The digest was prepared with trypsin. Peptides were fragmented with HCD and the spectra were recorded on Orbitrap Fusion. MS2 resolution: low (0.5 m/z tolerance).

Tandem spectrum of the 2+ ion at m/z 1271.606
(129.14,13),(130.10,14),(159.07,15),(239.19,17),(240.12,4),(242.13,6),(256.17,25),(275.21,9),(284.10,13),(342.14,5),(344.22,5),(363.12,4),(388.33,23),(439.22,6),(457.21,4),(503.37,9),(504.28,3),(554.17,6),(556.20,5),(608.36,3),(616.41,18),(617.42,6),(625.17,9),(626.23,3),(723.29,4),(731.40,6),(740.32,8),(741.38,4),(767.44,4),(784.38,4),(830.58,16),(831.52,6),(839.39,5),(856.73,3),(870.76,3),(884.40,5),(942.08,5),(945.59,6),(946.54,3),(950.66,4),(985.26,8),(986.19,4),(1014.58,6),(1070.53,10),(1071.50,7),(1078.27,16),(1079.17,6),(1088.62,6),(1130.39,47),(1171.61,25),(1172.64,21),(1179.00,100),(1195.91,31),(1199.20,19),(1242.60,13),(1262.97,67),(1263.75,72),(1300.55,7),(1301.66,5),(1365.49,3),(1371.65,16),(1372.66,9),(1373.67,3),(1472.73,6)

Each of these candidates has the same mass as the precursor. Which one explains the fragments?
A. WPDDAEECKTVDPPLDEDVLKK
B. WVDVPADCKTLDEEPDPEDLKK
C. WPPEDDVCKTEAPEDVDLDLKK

WPPEDDVCKTEAPEDVDLDLKK, option C.

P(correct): 99%
Ion assignments:
129.14,y1-H2O
130.10,y1-NH3
256.17,a2
275.21,y2
284.10,b2
363.12,b3-H2O
388.33,y3
503.37,y4
504.28,y4 iso1
616.41,y5
617.42,y5 iso1
625.17,b5
626.23,b5 iso1
723.29,b6-NH3
731.40,y6
740.32,b6
741.38,b6 iso1
830.58,y7
831.52,y7 iso1
839.39,b7
945.59,y8
946.54,y8 iso1
1070.53,b9
1071.50,b9 iso1
1078.27,b19²⁺
1130.39,y20²⁺
1171.61,y10 or b10
1179.00,y21²⁺
1242.60,y11
1262.97,prec-H2O²⁺
1300.55,b11
1301.66,b11 iso1
1371.65,y12 or b12
1472.73,y13